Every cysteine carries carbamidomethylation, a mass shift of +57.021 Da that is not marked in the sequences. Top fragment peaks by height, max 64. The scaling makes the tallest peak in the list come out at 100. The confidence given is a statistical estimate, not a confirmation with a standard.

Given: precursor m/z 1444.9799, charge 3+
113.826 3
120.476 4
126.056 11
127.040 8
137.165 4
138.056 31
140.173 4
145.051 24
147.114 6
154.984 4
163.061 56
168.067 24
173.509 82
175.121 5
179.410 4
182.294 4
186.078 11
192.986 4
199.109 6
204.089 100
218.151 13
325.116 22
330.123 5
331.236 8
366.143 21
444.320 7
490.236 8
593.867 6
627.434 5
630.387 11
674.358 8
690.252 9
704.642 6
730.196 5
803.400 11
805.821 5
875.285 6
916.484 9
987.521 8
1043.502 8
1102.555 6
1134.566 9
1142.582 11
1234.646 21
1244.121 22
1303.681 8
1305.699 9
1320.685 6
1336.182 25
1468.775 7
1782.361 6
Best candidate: LAPTYQELADTYANATSDVLIAK plus an N-glycan near 1865 Da; its composition is open (prob. 90%)
Observed mass: 4331.918 Da
Explained peaks:
| m/z | ion |
|---|---|
| 204.089 | oxonium HexNAc |
| 138.056 | oxonium HexNAc fragment |
| 1336.182 | Y1^2+ |
| 168.067 | oxonium HexNAc-2H2O |
| 366.143 | oxonium HexHexNAc |
| 1234.646 | Y0^2+ |
| 218.151 | y2 |
| 1142.582 | y21^2+ |
| 803.400 | b7 |
| 186.078 | oxonium HexNAc-H2O |
| 916.484 | b8 |
| 674.358 | b6 |
| 987.521 | b9 |
| 331.236 | y3 |
| 490.236 | int PTYQ |
| 444.320 | y4 |
| 147.114 | y1 |
| 199.109 | int PT |
| 1102.555 | b10 |

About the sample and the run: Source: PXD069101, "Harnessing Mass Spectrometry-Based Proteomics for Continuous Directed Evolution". The sample analysed here came from Saccharomyces cerevisiae. Experimental condition: method: nano C18 LC, Orbitrap Fusion DDA, label-free. The protein sample was treated with trypsin for digestion. Fragmentation was carried out by HCD.